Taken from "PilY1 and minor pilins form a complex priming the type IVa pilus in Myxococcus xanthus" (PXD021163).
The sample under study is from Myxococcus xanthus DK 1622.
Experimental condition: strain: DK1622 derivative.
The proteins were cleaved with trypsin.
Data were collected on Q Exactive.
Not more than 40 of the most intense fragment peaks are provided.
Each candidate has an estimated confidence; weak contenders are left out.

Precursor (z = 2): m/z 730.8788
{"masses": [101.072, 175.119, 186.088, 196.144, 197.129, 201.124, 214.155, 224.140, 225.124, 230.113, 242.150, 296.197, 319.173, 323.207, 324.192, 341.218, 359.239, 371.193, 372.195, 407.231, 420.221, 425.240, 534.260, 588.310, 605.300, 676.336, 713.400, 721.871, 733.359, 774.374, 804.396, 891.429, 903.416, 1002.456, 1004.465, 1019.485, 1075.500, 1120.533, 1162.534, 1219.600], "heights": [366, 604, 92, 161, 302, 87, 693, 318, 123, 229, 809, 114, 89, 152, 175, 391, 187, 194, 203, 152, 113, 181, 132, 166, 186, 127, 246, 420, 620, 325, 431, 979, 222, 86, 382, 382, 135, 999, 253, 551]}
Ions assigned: 175.12 (y1) | 319.17 (y3) | 420.22 (y4) | 534.26 (y5) | 605.30 (y6) | 676.34 (y7) | 733.36 (y8) | 804.40 (y9) | 891.43 (y10) | 1019.49 (y11) | 1120.53 (y12) | 1219.60 (y13) | 242.15 (b2) | 341.22 (b3) | 1002.46 (y11-17) | 224.14 (b2-18) | 225.12 (b2-17) | 323.21 (b3-18) | 324.19 (b3-17) | 425.24 (b4-17) | 101.07 (a1) | 214.16 (a2) | 721.87 (p-18^2) | 186.09 (internal-AN) | 201.12 (internal-VT) | 230.11 (internal-TQ)
Best candidate: QLVTQSAGAANTSGR - 0.99
Mods: none
Monoisotopic mass: 1459.7379 Da
Precursor mass error: +3.5 ppm
Intensity explained: 75%
Bond coverage: 12 of 14
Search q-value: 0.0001
Observed mass: 1459.743 Da
Residues whose order the peaks leave open: Q1-L2, S13-G14